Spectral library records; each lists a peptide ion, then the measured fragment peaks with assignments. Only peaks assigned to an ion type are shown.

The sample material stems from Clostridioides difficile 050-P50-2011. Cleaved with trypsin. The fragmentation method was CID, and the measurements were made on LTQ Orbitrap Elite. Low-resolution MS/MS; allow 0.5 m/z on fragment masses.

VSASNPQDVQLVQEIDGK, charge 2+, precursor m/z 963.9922
319.21; 12 y3 / 442.30; 10 b5-NH3 / 459.29; 12 b5 / 543.28; 8 y5-H2O / 561.38; 16 y5 / 667.32; 8 b7-NH3 / 672.37; 29 y6-NH3 / 689.31; 35 y6 /
690.50; 12 y6 M+1 / 735.11; 26 y13++ / 782.38; 9 b8-NH3 / 788.54; 27 y7 / 789.47; 9 y7 M+1 / 792.19; 8 y14++ / 799.55; 10 b8 / 871.10; 18 y16++ /
883.64; 6 y8-H2O / 898.49; 13 b9 / 901.52; 26 y8 / 902.52; 19 y8 M+1 / 1029.61; 37 y9 / 1030.60; 17 y9 M+1 / 1128.69; 36 y10 / 1129.55; 12 y10 M+1 /
1139.61; 15 b11 / 1140.61; 6 b11 M+1 / 1238.66; 18 b12 / 1239.70; 12 b12 M+1 / 1243.68; 17 y11 / 1244.67; 14 y11 M+1 / 1468.84; 100 y13 / 1469.89; 58 y13 M+1 /
1477.86; 8 b14-H2O / 1608.87; 13 b15
Est. probability: 99%